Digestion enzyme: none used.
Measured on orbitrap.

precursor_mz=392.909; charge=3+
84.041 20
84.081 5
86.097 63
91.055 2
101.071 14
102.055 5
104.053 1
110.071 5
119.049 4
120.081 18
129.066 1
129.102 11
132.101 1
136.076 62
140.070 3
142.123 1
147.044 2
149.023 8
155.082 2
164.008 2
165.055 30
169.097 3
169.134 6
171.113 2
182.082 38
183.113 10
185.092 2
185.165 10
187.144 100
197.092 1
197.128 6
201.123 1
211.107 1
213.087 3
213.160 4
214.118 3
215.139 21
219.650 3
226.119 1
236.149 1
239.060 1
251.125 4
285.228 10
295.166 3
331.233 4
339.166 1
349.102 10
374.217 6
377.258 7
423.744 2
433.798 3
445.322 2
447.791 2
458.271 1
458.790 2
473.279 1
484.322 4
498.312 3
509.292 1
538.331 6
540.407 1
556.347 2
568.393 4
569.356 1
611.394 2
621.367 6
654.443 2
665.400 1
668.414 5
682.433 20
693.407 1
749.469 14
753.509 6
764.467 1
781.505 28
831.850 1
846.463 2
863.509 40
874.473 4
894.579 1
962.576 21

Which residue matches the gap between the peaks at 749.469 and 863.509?
The gap is 114.040, which matches asparagine (N), residue mass 114.043.

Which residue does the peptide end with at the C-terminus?
Tyrosine (Y).

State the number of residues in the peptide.
10 residues long.

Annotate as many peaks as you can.
182.08: y1 +Y, 295.17: y2 +L, 621.37: y5 +RIG, 749.47: y6 +K, 863.51: y7 +N, 962.58: y8 +V, 538.33: y9++ +L, 215.14: b2 +TL, 556.35: b5 +VNK, 498.31: b9++, 423.74: y7-NH3++, 473.28: y8-NH3++, 197.13: b2-H2O, 187.14: a2, 171.11: IG internal, 185.17: LV-CO internal, 213.16: LV internal, 214.12: VN internal, 84.08: imm. K-NH3, 86.10: imm. L/I, 136.08: imm. Y

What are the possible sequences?
TLVNKRIGLY (confidence 99%)

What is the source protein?
Dolichyl-diphosphooligosaccharide--protein glycosyltransferase subunit 1 (RPN1, P04843), residues 484 to 493.

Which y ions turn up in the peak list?
y1, y2, y5, y6, y7, y8 and y9.